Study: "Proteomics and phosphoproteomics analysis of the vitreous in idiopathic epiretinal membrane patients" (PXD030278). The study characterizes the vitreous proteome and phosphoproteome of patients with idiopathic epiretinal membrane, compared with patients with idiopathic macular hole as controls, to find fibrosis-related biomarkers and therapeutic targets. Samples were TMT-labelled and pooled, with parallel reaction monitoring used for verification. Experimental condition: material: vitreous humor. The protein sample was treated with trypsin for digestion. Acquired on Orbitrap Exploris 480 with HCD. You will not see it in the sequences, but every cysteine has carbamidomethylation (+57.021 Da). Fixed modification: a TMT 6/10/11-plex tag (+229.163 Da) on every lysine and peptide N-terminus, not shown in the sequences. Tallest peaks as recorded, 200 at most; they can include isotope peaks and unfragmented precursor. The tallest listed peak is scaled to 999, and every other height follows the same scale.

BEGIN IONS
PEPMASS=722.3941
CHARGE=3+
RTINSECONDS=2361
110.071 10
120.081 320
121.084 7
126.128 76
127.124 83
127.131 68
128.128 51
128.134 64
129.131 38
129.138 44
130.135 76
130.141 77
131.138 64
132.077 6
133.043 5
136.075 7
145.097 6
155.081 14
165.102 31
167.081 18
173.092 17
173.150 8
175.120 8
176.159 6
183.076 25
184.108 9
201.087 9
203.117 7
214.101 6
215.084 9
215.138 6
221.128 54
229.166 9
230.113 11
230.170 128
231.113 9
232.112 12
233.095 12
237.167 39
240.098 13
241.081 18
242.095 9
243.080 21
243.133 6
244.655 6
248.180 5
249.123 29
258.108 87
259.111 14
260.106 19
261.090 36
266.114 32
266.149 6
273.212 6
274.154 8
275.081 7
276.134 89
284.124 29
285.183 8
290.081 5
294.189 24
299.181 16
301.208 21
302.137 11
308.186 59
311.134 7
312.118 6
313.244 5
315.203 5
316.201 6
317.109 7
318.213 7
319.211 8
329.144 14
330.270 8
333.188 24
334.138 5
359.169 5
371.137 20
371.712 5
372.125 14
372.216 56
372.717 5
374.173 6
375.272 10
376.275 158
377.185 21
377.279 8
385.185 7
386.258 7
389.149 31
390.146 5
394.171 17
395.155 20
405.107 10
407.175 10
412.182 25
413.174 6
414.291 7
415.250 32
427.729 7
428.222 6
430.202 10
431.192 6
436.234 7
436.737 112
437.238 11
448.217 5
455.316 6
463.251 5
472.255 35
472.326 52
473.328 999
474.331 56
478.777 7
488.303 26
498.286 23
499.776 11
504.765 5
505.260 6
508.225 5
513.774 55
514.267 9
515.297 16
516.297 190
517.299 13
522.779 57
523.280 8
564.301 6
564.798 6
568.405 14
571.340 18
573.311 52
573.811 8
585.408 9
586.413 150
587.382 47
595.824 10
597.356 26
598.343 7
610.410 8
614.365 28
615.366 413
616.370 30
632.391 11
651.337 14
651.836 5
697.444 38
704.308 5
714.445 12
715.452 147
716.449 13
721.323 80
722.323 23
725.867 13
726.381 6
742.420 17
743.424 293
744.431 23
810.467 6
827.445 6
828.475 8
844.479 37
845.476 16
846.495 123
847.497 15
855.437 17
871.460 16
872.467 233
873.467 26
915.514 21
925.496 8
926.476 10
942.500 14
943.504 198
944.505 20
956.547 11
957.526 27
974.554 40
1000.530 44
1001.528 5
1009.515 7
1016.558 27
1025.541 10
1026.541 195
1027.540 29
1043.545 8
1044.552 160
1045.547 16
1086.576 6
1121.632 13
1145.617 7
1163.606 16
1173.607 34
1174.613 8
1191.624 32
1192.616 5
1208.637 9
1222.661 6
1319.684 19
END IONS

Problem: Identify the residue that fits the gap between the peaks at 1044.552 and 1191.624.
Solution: Difference 147.072, in line with phenylalanine (F) (residue mass 147.068).

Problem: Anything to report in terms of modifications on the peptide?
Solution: No, there is none to report.

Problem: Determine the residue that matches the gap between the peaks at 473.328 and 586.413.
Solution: The gap equals 113.085 and corresponds to leucine or isoleucine (L/I), which has a residue mass of 113.084.

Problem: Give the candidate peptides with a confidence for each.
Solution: ANTVQEATFQMELPK
ID confidence: 0.99
Alternatives: none close

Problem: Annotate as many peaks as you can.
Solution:
120.081 Imm-F
121.084 Imm-F 13C
126.128 reporter
127.124 reporter
127.131 reporter
128.128 reporter
128.134 reporter
129.131 reporter
129.138 reporter
130.135 reporter
130.141 reporter
131.138 reporter
145.097 int. AT-CO
155.081 int. AT-H2O
173.092 int. AT
183.076 int. EA-H2O
201.087 int. EA
215.138 int. EL-CO
221.128 int. TF-CO
230.113 int. QE-CO
230.170 cleaved tag
231.113 int. TF-H2O
232.112 int. QM-CO
233.095 int. ME-CO
237.167 y_2 2+
240.098 int. QE-H2O
243.080 int. ME-H2O
243.133 int. EL
249.123 int. TF
258.108 int. QE
259.111 int. QE 13C
260.106 int. QM
261.090 int. ME
273.212 a_1
276.134 int. FQ
284.124 int. EAT-H2O
301.208 b_1
302.137 int. EAT
311.134 int. QEA-H2O
329.144 int. QEA
371.137 int. QME-H2O
374.173 int. MEL
376.275 y_1
377.279 y_1 13C
389.149 int. QME
407.175 int. FQM
415.250 b_2
448.217 int. ATFQ
455.316 y_2-H2O
473.328 y_2
474.331 y_2 13C
478.777 y_6-H2O 2+
488.303 a_3
498.286 b_3-H2O
508.225 int. TFQM
516.297 b_3
517.299 b_3 13C
568.405 y_3-H2O
586.413 y_3
597.356 b_4-H2O
598.343 b_4-NH3
615.366 b_4
616.370 b_4 13C
697.444 y_4-H2O
715.452 y_4
716.449 y_4 13C
743.424 b_5
744.431 b_5 13C
846.495 y_5
847.497 y_5 13C
855.437 b_6-NH3
872.467 b_6
873.467 b_6 13C
915.514 a_7
925.496 b_7-H2O
926.476 b_7-NH3
943.504 b_7
944.505 b_7 13C
956.547 y_6-H2O
957.526 y_6-NH3
974.554 y_6
1016.558 a_8
1026.541 b_8-H2O
1027.540 b_8-H2O 13C
1044.552 b_8
1045.547 b_8 13C
1121.632 y_7
1173.607 b_9-H2O
1174.613 b_9-H2O 13C
1191.624 b_9
1222.661 y_8
1319.684 b_10

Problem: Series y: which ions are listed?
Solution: y1, y2, y3, y4, y5, y6, y7 and y8.

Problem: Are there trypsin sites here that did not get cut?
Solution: Count: 0.

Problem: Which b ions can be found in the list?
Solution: b1, b2, b3, b4, b5, b6, b7, b8, b9 and b10.

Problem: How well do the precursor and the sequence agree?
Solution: m/z (calc) = 722.3941; error = 0.0 ppm.